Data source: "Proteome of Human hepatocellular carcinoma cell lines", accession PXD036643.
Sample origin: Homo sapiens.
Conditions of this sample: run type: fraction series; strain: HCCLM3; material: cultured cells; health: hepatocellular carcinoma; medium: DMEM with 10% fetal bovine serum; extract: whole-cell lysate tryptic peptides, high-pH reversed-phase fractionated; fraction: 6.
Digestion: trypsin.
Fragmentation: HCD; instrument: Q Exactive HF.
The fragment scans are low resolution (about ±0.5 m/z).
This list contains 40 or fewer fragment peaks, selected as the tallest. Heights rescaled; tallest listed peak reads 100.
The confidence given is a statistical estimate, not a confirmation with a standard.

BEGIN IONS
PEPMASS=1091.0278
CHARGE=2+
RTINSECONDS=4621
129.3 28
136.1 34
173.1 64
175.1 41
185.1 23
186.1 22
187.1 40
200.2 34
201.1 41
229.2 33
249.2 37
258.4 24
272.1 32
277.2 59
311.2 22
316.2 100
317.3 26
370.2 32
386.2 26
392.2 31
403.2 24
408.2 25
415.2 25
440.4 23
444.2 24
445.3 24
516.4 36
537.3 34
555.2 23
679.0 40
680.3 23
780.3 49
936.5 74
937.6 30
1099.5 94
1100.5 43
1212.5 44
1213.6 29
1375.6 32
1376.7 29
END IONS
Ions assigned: y1 +R 175.1, y3 +NN 403.2, y4 +I 516.4, y6 +TY 780.3, y8 +GV 936.5, y9 +Y 1099.5, y10 +I 1212.5, y11 +Y 1375.6, b2 +SI 201.1, b3 +D 316.2, b4 +V 415.2, y3-NH3 386.2, a2 173.1, Y immonium 136.1, y8 isotope 937.6, y9 isotope 1100.5, y10 isotope 1213.6, y11 isotope 1376.7
Rank 1: SIDVFEDYIYGVTYINNR (prob. 99%)
Modified residues: none
Formula: C100H145N23O32
Precursor error: -0.7 ppm
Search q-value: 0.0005
From protein: Prolow-density lipoprotein receptor-related protein 1 (LRP1, Q07954)
Taxon: Homo sapiens
Peptide ends: one end was not made by the enzyme
Order taken from the database: S1-I2, F5-D7, G11-V12, T13-Y14